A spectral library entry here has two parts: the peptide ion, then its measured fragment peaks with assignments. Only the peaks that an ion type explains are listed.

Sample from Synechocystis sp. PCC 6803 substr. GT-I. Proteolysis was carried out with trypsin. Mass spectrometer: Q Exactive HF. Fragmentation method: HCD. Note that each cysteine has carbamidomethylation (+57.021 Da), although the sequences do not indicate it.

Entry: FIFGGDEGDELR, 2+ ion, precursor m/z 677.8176
120.08 791 = imm(F) | 175.12 78 = y_1 | 177.10 40 = int FG-28 | 205.10 80 = int FG | 230.08 11 = int GGD | 233.16 1000 = a_2 | 261.16 369 = b_2 | 262.12 25 = int FGG | 288.20 84 = y_2 | 302.10 12 = int GDE |
377.15 37 = int FGGD | 417.25 89 = y_3 | 532.27 21 = y_4 | 538.74 13 = y_10-18^2+ | 547.74 88 = y_10^2+ | 589.29 137 = y_5 | 595.28 18 = y_11-18^2+ | 700.33 22 = y_6-18 | 718.34 177 = y_6 | 766.34 11 = b_7 |
833.36 64 = y_7 | 890.38 196 = y_8 | 929.40 13 = y_9-18 | 947.41 560 = y_9 | 1076.47 13 = y_10-18 | 1077.46 14 = y_10-17 | 1094.48 884 = y_10 | 1207.56 18 = y_11
Estimated probability: 0.99

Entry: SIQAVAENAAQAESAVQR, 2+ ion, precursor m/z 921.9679
172.11 35 = int QA-28 | 173.13 181 = a_2 | 175.12 108 = y_1 | 200.10 184 = int QA | 201.12 118 = b_2 | 242.15 45 = int IQ | 299.17 123 = int QAV | 303.18 168 = y_2 | 311.17 30 = b_3-18 | 313.19 34 = int IQA |
329.18 395 = b_3 | 370.21 36 = int QAVA | 372.22 26 = a_4 | 382.21 103 = b_4-18 | 400.22 634 = b_4 | 402.25 115 = y_3 | 471.29 56 = a_5 | 473.28 89 = y_4 | 481.28 107 = b_5-18 | 499.29 172 = b_5 |
552.31 53 = b_6-18 | 560.32 230 = y_5 | 570.32 82 = b_6 | 681.36 29 = b_7-18 | 689.36 188 = y_6 | 699.37 44 = b_7 | 760.40 326 = y_7 | 812.91 61 = y_16-18^2+ | 867.42 26 = b_9-17 | 871.43 35 = y_8-17 |
884.45 105 = b_9 | 888.45 262 = y_8 | 955.48 25 = b_10 | 959.49 441 = y_9 | 1030.53 245 = y_10 | 1127.54 40 = y_11-17 | 1144.57 412 = y_11 | 1255.61 29 = y_12-18 | 1256.60 52 = y_12-17 | 1273.61 447 = y_12 |
1327.63 109 = y_13-17 | 1344.65 1000 = y_13 | 1426.69 30 = y_14-17 | 1443.72 248 = y_14 | 1514.76 189 = y_15 | 1625.80 30 = y_16-17
Estimated probability: 0.99

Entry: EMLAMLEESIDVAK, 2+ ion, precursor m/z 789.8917
129.10 105 = y_1-18 | 130.09 61 = y_1-17 | 147.11 168 = y_1 | 157.13 76 = int LA-28 | 185.13 139 = int LA | 201.12 55 = y_2-17 | 203.09 78 = int AM | 217.14 108 = int ML-28 | 218.15 242 = y_2 | 233.10 689 = a_2 |
243.08 125 = b_2-18 | 243.13 78 = int LE | 245.13 111 = int ML | 261.09 1000 = b_2 | 316.17 165 = int MLA | 317.22 161 = y_3 | 356.16 642 = b_3-18 | 374.17 483 = b_3 | 417.22 64 = a_4 | 427.20 549 = b_4-18 |
432.25 280 = y_4 | 445.21 287 = b_4 | 545.33 112 = y_5 | 558.24 114 = b_5-18 | 576.25 96 = b_5 | 632.36 288 = y_6 | 743.40 59 = y_7-18 | 761.40 359 = y_7 | 872.44 101 = y_8-18 | 890.45 761 = y_8 |
1003.53 936 = y_9 | 1117.55 55 = y_10-17 | 1134.57 718 = y_10 | 1205.61 612 = y_11 | 1318.69 203 = y_12
Estimated probability: 0.99

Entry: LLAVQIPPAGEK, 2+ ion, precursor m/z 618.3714
86.10 414 = imm(L/I) | 101.07 49 = imm(Q) | 143.12 88 = int AV-28 | 147.11 34 = y_1 | 157.13 53 = int LA-28 | 171.11 70 = int AV | 185.13 59 = int LA | 199.18 345 = a_2 | 214.16 29 = int QI-28 | 227.18 410 = b_2 |
228.13 89 = int VQ | 242.15 45 = int QI | 284.20 34 = int LAV | 298.21 338 = b_3 | 299.17 150 = int AVQ | 369.29 69 = a_4 | 397.28 59 = b_4 | 411.23 36 = y_8-18^2+ | 412.26 70 = int LAVQ | 452.22 40 = int PPAGE |
501.27 70 = y_5 | 525.34 55 = b_5 | 580.31 72 = y_6-18 | 598.32 1000 = y_6 | 711.40 237 = y_7 | 821.45 42 = y_8-18 | 822.44 145 = y_8-17 | 839.46 148 = y_8 | 938.53 103 = y_9 | 1009.57 166 = y_10
Estimated probability: 0.99